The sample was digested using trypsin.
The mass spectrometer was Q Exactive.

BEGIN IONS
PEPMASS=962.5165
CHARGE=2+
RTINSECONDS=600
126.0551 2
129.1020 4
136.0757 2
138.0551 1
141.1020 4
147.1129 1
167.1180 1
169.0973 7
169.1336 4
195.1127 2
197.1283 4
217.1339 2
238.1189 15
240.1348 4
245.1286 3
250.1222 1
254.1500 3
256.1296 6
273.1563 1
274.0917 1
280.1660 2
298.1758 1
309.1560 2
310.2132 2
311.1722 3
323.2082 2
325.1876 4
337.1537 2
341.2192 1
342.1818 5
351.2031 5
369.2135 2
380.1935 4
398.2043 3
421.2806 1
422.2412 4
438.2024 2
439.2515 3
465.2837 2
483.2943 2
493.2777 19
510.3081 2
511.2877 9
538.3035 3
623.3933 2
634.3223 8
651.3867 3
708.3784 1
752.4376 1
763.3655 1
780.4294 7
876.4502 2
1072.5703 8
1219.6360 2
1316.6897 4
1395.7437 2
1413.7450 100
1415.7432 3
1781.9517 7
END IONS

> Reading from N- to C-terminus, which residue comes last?
K, that is, lysine.

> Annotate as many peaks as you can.
129.1020,y1-H2O
141.1020,int AP-CO
147.1129,y1
167.1180,int PP-CO
169.0973,int AP
169.1336,int PV-CO
195.1127,int PP
197.1283,int PV
217.1339,int PF-CO
238.1189,int PAS-H2O
240.1348,b3
245.1286,int PF
250.1222,y2
256.1296,int PAS
280.1660,int SIP-H2O
298.1758,int SIP
310.2132,int PVL
311.1722,b4
337.1537,y3
342.1818,int PPF
369.2135,int PASI
380.1935,b5-H2O
398.2043,b5
438.2024,y4
483.2943,a6
493.2777,b6-H2O
511.2877,b6
538.3035,int PPFPV
634.3223,y6
651.3867,int PPFPVL
763.3655,y7
876.4502,y8
1072.5703,y10
1219.6360,y11
1316.6897,y12
1395.7437,y13-H2O
1413.7450,y13
1781.9517,y17

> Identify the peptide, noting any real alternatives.
AAPASIPPFPVLEPVTSCK
Conf.: confident, 99%

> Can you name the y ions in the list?
y1, y2, y3, y4, y6, y7, y8, y10, y11, y12, y13 and y17.

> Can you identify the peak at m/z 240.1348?
The annotation at m/z 240.1348 is b3, which stands for the first 3 residues (AAP), charge 1+.

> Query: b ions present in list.
b3, b4, b5 and b6.